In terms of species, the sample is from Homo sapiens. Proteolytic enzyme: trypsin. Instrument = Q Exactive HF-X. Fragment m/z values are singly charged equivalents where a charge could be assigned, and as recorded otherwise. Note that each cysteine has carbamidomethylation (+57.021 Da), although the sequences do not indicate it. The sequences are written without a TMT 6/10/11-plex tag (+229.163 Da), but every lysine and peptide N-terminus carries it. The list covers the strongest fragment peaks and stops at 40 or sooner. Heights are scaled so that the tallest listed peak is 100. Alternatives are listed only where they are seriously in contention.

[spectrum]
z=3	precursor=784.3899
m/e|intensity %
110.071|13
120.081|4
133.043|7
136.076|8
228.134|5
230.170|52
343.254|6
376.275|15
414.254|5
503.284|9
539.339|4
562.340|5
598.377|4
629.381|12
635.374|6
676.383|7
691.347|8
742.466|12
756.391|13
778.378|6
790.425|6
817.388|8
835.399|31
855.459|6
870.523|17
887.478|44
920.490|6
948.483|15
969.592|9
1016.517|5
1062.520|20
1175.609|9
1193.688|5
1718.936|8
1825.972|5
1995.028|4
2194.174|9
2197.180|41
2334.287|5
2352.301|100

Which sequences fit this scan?
* LCMGSGLNLCEPNNKEG, 99%

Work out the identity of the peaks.
Imm-C(cam) at 133.043 | cleaved tag at 230.170 | b1 at 343.254 | b2 at 503.284 | y3 at 562.340 | y4 at 676.383 | b4 at 691.347 | b5 at 778.378 | y5 at 790.425 | b6-H2O at 817.388 | b6 at 835.399 | y6 at 887.478 | a7 at 920.490 | b7 at 948.483 | y7 at 1016.517 | b8 at 1062.520 | b9 at 1175.609

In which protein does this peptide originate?
Serotransferrin (TF, P02787), residues 516 to 532.

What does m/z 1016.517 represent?
m/z 1016.517: y7, the last 7 residues (EPNNKEG), charge 1+.

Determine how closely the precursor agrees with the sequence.
Taking 784.3901 as the calculated m/z, the error equals -0.3 ppm.

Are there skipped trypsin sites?
Yes: after K15 (1 in all).